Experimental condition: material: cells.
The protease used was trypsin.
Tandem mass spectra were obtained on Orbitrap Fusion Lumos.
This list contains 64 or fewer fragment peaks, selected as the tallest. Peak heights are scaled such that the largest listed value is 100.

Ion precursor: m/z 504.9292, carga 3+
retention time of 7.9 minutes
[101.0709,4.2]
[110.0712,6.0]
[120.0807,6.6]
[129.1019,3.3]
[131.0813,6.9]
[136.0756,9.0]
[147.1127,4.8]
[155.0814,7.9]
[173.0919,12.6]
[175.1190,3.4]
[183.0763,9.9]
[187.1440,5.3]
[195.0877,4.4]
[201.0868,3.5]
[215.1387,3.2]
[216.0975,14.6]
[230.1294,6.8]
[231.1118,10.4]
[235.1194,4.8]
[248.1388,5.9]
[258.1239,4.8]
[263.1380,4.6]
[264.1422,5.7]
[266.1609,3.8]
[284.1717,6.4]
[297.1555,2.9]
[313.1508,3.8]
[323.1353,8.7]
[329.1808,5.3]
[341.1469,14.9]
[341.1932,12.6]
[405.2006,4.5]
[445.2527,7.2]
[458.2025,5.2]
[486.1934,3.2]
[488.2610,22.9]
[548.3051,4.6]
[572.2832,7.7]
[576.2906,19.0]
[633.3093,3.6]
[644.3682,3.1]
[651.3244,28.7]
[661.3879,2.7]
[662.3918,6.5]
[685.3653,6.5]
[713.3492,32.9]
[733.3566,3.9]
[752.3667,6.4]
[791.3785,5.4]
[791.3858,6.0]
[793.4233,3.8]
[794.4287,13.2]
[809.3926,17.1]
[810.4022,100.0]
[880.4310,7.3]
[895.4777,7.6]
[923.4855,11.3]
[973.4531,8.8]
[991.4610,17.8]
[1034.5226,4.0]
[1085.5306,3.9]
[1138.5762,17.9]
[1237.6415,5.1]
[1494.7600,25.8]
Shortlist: {"QFVSQLPHMQAAR": "99%"}
Chemical formula: C66H105N21O18S
Calculated monoisotopic mass: 1511.7667 Da
Explained intensity: 39%
Cleavages seen: 8 of 12
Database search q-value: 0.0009
Fragment ions:
[101.0709,4.2] "a1"
[110.0712,6.0] "imm H"
[120.0807,6.6] "imm F"
[129.1019,3.3] "n/a"
[131.0813,6.9] "n/a"
[136.0756,9.0] "n/a"
[147.1127,4.8] "n/a"
[155.0814,7.9] "n/a"
[173.0919,12.6] "n/a"
[175.1190,3.4] "y1"
[183.0763,9.9] "n/a"
[187.1440,5.3] "n/a"
[195.0877,4.4] "n/a"
[201.0868,3.5] "n/a"
[215.1387,3.2] "n/a"
[216.0975,14.6] "n/a"
[230.1294,6.8] "n/a"
[231.1118,10.4] "n/a"
[235.1194,4.8] "n/a"
[248.1388,5.9] "a2"
[258.1239,4.8] "b2-H2O"
[263.1380,4.6] "n/a"
[264.1422,5.7] "n/a"
[266.1609,3.8] "n/a"
[284.1717,6.4] "n/a"
[297.1555,2.9] "n/a"
[313.1508,3.8] "n/a"
[323.1353,8.7] "n/a"
[329.1808,5.3] "int SQL"
[341.1469,14.9] "n/a"
[341.1932,12.6] "n/a"
[405.2006,4.5] "n/a"
[445.2527,7.2] "y4"
[458.2025,5.2] "n/a"
[486.1934,3.2] "n/a"
[488.2610,22.9] "n/a"
[548.3051,4.6] "n/a"
[572.2832,7.7] "b5-H2O"
[576.2906,19.0] "y5"
[633.3093,3.6] "n/a"
[644.3682,3.1] "n/a"
[651.3244,28.7] "n/a"
[661.3879,2.7] "n/a"
[662.3918,6.5] "n/a"
[685.3653,6.5] "b6-H2O"
[713.3492,32.9] "y6"
[733.3566,3.9] "n/a"
[752.3667,6.4] "n/a"
[791.3785,5.4] "n/a"
[791.3858,6.0] "n/a"
[793.4233,3.8] "n/a"
[794.4287,13.2] "n/a"
[809.3926,17.1] "n/a"
[810.4022,100.0] "y7"
[880.4310,7.3] "n/a"
[895.4777,7.6] "n/a"
[923.4855,11.3] "y8"
[973.4531,8.8] "n/a"
[991.4610,17.8] "n/a"
[1034.5226,4.0] "y9-NH3"
[1085.5306,3.9] "n/a"
[1138.5762,17.9] "y10"
[1237.6415,5.1] "y11"
[1494.7600,25.8] "n/a"